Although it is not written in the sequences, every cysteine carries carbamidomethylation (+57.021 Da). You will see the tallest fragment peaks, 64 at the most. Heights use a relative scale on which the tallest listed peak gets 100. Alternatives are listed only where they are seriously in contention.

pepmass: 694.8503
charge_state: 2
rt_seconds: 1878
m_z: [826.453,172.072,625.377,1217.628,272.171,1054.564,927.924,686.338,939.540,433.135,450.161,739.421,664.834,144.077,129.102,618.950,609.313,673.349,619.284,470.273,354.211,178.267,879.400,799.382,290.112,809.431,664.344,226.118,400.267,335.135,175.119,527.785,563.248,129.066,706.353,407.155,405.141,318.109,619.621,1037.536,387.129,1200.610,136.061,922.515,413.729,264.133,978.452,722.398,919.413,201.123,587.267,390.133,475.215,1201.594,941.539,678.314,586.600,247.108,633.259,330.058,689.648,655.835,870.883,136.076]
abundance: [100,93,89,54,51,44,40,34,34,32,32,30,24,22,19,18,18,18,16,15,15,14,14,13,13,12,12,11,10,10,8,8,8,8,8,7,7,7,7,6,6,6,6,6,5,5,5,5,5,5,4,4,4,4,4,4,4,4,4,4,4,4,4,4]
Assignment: (carb)-QYDISNPQKPR (favoured)
Neutral mass: 1387.686 Da
Peak labels: 136.076 is imm. Y, 144.077 is a1, 172.072 is b1, 175.119 is y1, 201.123 is int IS, 226.118 is int PQ, 272.171 is y2, 318.109 is b2-NH3, 335.135 is b2, 354.211 is int PQK, 400.267 is y3, 413.729 is y7²⁺, 433.135 is b3-NH3, 450.161 is b3, 470.273 is y8²⁺, 527.785 is y9²⁺, 563.248 is b4, 609.313 is y10²⁺, 625.377 is y5, 686.338 is prec-NH3²⁺, 722.398 is y6-NH3, 739.421 is y6, 809.431 is y7-NH3, 826.453 is y7, 922.515 is y8-NH3, 939.540 is y8, 1037.536 is y9-NH3, 1054.564 is y9, 1200.610 is y10-NH3, 1217.628 is y10

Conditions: The analysed material came from Mus musculus. Sample details: material: liver; time: adult; extract: 80S ribosome (monosome) proteins. Enzyme: trypsin. Instrument: Orbitrap Fusion Lumos, HCD.